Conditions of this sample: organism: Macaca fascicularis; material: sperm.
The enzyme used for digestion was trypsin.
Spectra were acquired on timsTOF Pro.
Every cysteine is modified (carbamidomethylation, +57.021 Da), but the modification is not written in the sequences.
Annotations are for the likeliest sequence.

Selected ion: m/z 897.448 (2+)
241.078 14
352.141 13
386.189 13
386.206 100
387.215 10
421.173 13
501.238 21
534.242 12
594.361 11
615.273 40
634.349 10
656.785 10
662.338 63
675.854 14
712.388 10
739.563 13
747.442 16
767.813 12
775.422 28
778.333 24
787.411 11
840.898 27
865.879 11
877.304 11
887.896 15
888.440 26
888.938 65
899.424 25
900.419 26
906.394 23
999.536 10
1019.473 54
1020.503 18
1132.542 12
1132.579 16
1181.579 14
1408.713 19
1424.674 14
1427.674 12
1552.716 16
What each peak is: 386.206 (y3 +PNR), 501.238 (y4 +D), 615.273 (y5 +N), 778.333 (y6 +Y), 906.394 (y7 +Q), 1019.473 (y8 +L), 1132.579 (y9 +L), 1424.674 (y11 +EY), 1552.716 (y12 +Q), 840.898 (y13^2 +K), 662.338 (b5), 775.422 (b6 +L), 1408.713 (b11), 999.536 (b8-17), 634.349 (a5), 888.440 (parent-18^2), 888.938 (parent-17^2)
Peptide call: LKQEYLLQYNDPNR (99%)
Mods: none
Formula: C80H124N22O25
Explained intensity: 64%
Backbone bonds with an ion: 10 of 13
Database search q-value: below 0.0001
Observed mass: 1792.881 Da
Order not shown by the fragments: E4-Y5, P12-R14